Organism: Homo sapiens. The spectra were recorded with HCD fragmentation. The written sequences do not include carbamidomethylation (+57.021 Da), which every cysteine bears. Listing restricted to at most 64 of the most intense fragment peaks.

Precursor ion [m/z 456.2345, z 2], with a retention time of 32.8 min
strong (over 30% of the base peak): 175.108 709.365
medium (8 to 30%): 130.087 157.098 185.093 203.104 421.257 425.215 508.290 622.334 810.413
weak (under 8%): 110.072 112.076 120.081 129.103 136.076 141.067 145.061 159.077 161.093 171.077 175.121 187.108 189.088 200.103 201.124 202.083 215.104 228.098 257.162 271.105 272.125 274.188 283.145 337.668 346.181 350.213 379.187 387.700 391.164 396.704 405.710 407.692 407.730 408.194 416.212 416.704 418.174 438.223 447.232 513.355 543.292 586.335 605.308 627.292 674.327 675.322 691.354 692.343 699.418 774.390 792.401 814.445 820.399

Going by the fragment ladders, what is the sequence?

For the precursor at m/z 456.2345 in charge state 2+, the neutral mass is 910.454 Da.

y ladder as read from the C-terminus, with water plus a proton (19.018) as the base:
y1 175.121: +156.103 = R
y2 274.188: +99.067 = V
y3 421.257: +147.069 = F
y4 508.290: +87.033 = S
y5 622.334: +114.044 = N
y6 709.365: +87.031 = S
y7 810.413: +101.048 = T
What is left from the last y ion to MH+: 101.05 = T

The matched sequence, TTSNSFVR, has a theoretical mass of 910.451 Da.

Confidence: 99%
Fragment ions: 120.081 -> imm(F), 161.093 -> int(TS-CO), 171.077 -> int(TS-H2O), 175.108 -> a2, 175.121 -> y1, 185.093 -> b2-H2O, 189.088 -> int(TS), 202.083 -> int(SN), 203.104 -> b2, 257.162 -> y2-NH3, 272.125 -> b3-H2O, 274.188 -> y2, 346.181 -> y6-H2O²⁺, 396.704 -> y7-H2O²⁺, 405.710 -> y7²⁺, 421.257 -> y3, 447.232 -> precursor-H2O²⁺, 508.290 -> y4, 605.308 -> y5-NH3, 622.334 -> y5, 691.354 -> y6-H2O, 692.343 -> y6-NH3, 709.365 -> y6, 792.401 -> y7-H2O, 810.413 -> y7